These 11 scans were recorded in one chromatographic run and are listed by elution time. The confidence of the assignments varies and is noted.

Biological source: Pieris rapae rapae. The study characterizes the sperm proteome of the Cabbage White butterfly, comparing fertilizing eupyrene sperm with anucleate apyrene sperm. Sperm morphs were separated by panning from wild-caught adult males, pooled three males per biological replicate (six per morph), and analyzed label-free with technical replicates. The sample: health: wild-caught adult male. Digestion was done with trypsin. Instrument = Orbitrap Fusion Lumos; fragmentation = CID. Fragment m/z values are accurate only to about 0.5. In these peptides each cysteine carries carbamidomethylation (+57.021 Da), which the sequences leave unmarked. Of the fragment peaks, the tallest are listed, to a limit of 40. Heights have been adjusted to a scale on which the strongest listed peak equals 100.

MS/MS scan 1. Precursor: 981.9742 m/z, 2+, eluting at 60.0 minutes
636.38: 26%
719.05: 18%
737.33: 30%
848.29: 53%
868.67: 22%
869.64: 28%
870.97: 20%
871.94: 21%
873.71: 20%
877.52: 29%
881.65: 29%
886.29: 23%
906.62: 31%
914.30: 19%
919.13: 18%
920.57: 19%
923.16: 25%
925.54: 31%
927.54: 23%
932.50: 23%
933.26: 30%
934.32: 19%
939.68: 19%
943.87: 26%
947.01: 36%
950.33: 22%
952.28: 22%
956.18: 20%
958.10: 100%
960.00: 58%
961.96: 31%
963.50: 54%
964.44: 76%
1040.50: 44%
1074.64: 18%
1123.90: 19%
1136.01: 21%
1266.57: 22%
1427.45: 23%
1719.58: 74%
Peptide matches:
* INPREEFPESVEYEPK: fairly high
PTMs: none
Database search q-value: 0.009
Labelled peaks:
y_15++ 925.54
b_7 886.29
b_12 1427.45
b_14 1719.58

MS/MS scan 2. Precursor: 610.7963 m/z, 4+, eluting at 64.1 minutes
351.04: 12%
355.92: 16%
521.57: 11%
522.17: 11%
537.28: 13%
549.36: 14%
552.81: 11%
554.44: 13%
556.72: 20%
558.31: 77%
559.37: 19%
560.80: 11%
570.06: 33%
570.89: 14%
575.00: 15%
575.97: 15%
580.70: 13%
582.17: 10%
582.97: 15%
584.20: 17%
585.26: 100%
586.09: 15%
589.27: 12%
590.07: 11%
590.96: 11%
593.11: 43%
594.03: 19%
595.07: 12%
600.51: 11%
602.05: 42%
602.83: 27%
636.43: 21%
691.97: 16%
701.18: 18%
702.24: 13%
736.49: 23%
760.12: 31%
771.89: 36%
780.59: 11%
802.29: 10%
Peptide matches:
* YPNCHIIAAEPDGSTIFNVHGK: fairly high
PTMs: only the fixed ones
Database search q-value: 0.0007
Labelled peaks:
y_5 554.44
y_12++ 636.43
y_14++ 736.49
y_15++ 771.89
y_21+++ 760.12
b_10++ 585.26
y_5-NH3 537.28
y_13++ or y_6 701.18

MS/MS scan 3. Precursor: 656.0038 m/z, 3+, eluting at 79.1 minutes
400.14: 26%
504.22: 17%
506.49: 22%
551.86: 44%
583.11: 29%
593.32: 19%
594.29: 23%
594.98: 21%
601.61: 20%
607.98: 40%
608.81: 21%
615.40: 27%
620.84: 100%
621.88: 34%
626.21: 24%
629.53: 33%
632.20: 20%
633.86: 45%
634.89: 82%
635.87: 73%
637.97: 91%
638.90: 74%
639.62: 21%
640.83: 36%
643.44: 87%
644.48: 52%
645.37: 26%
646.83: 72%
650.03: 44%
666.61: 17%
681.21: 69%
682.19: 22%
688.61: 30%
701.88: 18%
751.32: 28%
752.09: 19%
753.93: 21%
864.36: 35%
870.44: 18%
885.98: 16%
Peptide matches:
* YLQEM(+15.99)PPNILTPTSFAK: fairly high
PTMs: oxidation on M5
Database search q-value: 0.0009
Labelled peaks:
y_7 751.32
y_8 864.36
y_11++ 594.98
y_12++ 643.44
b_5 681.21
b_9++ 551.86
y_6-H2O 632.20
b_5 isotope 682.19

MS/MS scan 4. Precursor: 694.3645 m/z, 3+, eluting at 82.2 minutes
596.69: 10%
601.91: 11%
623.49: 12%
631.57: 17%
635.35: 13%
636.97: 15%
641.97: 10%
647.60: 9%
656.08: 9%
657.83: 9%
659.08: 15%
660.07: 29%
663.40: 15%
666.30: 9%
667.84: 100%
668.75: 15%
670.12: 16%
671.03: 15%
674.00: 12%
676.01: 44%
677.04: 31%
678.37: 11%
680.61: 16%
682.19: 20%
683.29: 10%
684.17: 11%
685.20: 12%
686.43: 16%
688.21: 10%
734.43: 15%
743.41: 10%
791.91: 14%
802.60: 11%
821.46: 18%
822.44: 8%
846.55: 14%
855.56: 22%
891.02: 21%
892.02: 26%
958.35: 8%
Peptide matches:
* GDKAQIEYFAHSVFLSIR: fairly high
PTMs: none
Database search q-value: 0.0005
Labelled peaks:
y_5 635.35
y_6 734.43
y_7 821.46
y_8 958.35
y_14++ 855.56
y_15++ 891.02
y_7 isotope 822.44

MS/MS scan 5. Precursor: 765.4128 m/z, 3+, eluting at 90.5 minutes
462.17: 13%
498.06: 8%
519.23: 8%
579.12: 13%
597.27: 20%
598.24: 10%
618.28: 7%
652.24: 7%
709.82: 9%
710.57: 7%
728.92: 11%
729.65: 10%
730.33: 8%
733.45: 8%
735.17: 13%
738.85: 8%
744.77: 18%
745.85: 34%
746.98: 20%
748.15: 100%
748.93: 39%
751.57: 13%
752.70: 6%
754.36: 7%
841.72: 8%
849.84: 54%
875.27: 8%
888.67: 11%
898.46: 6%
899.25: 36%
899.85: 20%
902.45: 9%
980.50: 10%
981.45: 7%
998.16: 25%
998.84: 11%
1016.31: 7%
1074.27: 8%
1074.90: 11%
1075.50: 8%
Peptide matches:
* VSLPSIPGNEGVGLVEQVGSEVK: fairly high
PTMs: none
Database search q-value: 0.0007
Labelled peaks:
y_4 462.17
y_5 519.23
y_6 618.28
y_8 875.27
y_17++ 849.84
y_20++ 998.16
b_6 597.27
b_18++ 888.67
b_22++ 1074.90
b_8-H2O 733.45
b_6 isotope 598.24

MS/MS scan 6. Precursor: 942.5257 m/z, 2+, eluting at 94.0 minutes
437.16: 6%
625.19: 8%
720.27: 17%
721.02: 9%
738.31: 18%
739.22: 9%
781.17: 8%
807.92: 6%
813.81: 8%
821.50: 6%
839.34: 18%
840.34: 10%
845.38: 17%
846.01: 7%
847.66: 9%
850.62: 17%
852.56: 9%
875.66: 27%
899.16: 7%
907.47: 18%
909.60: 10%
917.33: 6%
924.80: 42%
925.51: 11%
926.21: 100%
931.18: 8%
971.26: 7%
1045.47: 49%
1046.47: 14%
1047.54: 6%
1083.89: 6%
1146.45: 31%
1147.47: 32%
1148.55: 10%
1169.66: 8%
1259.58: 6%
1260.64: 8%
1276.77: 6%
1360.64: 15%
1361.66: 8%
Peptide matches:
* SPPEITITPSNFIQVIK: fairly high
PTMs: none
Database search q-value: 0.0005
Labelled peaks:
y_9 1045.47
y_10 1146.45
y_11 1259.58
y_12 1360.64
y_15++ 850.62
y_16++ 899.16
b_6 625.19
b_7 738.31
b_8 839.34
b_7-H2O 720.27
b_7 isotope 739.22
b_8 isotope 840.34
y_9 isotope 1046.47
y_12 isotope 1361.66

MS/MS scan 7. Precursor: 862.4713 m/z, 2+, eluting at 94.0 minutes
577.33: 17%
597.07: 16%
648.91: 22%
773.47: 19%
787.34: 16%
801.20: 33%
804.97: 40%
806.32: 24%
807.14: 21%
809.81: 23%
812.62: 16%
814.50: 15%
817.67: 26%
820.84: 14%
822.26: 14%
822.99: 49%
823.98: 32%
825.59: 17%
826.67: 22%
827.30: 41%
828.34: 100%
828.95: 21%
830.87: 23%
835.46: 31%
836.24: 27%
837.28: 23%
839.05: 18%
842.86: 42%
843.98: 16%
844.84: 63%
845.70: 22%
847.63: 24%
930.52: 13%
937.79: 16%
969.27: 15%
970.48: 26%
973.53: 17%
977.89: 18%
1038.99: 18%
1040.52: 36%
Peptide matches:
* NAGQISLAYLTAINFK: fairly high
PTMs: none
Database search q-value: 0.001
Labelled peaks:
y_7 806.32
y_9 1040.52
y_10++ 577.33

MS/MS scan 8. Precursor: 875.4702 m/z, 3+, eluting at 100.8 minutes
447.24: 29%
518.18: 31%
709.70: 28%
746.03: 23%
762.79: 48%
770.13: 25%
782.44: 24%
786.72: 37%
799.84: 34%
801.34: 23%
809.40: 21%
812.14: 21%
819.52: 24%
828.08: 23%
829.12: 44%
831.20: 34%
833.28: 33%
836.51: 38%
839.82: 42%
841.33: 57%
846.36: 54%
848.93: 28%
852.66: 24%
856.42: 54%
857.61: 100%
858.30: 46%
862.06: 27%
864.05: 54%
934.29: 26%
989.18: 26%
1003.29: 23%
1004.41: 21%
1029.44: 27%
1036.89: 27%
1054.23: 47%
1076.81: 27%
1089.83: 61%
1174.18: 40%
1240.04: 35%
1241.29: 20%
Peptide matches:
* IYKDAIATQEILLENFMIASVNK: fairly high
PTMs: none
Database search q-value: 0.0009
Labelled peaks:
y_4 447.24
y_5 518.18
b_14++ 801.34
b_18++ 1054.23
b_19++ 1089.83
b_22++ 1240.04

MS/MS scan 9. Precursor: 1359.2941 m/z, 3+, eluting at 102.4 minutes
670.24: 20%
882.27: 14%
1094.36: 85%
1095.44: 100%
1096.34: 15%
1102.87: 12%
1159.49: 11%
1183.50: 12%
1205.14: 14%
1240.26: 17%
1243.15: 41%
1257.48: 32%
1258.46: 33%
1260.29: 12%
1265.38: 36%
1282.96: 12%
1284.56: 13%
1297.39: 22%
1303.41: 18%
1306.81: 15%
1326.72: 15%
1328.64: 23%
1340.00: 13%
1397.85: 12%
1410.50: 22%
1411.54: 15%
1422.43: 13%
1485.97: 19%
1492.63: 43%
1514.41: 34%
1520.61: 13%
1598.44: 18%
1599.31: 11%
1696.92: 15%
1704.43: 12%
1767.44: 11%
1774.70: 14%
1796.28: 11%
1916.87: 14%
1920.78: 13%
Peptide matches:
* REYLLACDFYEDQESPVADLLQYYPDPDPEISPK: low
Labelled peaks:
y_6 670.24
y_8 882.27
y_10 1094.36
y_11 1257.48
y_15 1774.70
b_22++ 1328.64
b_23++ 1410.50
b_32++ 1916.87

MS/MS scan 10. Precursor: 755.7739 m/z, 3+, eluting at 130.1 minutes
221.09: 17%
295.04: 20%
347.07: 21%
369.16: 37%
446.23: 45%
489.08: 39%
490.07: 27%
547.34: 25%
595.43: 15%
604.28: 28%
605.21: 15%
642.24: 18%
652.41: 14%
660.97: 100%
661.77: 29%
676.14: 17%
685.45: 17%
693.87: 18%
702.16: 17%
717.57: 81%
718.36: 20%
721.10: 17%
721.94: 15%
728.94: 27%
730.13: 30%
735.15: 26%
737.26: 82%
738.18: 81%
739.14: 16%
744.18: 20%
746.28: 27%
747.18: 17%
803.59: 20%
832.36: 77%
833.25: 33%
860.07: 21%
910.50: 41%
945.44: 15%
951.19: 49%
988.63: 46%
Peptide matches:
* QITQLNALIVLLLGDLTVGDR: fairly high
PTMs: none
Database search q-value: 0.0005
Labelled peaks:
y_3 347.07
y_4 446.23
y_5 547.34
y_8 832.36
y_9 945.44
b_11++ 604.28
b_12++ 660.97
b_13++ 717.57
b_14++ 746.28
b_15++ 803.59
b_16++ 860.07
b_17++ 910.50
b_19++ 988.63
y_6-H2O 642.24
b_11-H2O++ 595.43
b_14-H2O++ 737.26
b_18-H2O++ 951.19
y_8 isotope 833.25

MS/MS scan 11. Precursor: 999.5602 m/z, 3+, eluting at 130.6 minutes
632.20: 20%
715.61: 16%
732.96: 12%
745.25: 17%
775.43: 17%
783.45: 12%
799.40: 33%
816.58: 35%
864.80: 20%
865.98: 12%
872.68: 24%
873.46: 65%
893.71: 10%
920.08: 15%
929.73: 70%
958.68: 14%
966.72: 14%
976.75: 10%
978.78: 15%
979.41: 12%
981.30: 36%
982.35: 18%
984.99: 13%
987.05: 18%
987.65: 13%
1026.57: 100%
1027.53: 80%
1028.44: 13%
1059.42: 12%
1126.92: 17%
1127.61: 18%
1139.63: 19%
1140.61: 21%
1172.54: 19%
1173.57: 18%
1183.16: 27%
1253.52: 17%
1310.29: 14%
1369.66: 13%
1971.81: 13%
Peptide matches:
* NEALEELPTETLQYLLLPALLGTLTLK: fairly high
PTMs: none
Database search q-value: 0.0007
Labelled peaks:
y_6 632.20
y_7 745.25
y_10 1026.57
y_11 1139.63
b_7 799.40
b_14++ 816.58
b_15++ 872.68
b_20++ 1126.92
b_21++ 1183.16
b_25++ 1369.66
b_9-H2O 979.41
y_9 or b_16++ 929.73
y_10 isotope 1027.53